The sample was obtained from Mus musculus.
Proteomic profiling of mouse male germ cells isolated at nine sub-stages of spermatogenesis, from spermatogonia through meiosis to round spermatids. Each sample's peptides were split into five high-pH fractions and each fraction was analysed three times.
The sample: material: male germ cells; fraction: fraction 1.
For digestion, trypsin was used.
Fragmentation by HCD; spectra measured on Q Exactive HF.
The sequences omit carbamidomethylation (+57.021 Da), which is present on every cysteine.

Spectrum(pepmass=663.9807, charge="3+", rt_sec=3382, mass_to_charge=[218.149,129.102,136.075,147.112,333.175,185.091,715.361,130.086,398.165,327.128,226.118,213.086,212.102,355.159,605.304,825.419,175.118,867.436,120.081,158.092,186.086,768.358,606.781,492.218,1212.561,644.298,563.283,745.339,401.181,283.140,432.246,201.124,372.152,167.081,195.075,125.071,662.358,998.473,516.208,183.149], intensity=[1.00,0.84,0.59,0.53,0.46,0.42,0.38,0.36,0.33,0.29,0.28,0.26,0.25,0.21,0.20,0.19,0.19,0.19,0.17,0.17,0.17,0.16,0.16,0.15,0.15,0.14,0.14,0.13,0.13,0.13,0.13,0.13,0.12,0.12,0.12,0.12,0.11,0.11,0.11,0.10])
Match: DPNAYPQEHLYVMVN[+0.9840]AK (near certain)
Mods: deamidation on N15
Calculated monoisotopic mass: 1988.9302 Da
Intensity explained: 79%
Backbone bonds with an ion: 11 of 16
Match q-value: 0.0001
Measured neutral mass: 1988.920 Da
Annotation: y2 = 218.149; y1-H2O = 129.102; Y immonium = 136.075; y1 = 147.112; y3 = 333.175; a2 = 185.091; y12 2+ = 715.361; y1-NH3 = 130.086; b4 = 398.165; b3 = 327.128; PQ internal = 226.118; b2 = 213.086; PN internal = 212.102; PQE internal = 355.159; PQEHL internal = 605.304; y7 = 825.419; NA-CO internal = 158.092; NA internal = 186.086; PQEH internal = 492.218; y5 = 563.283; PNA internal = 283.140; y4 = 432.246; y2-NH3 = 201.124; b2-H2O = 195.075; y6 = 662.358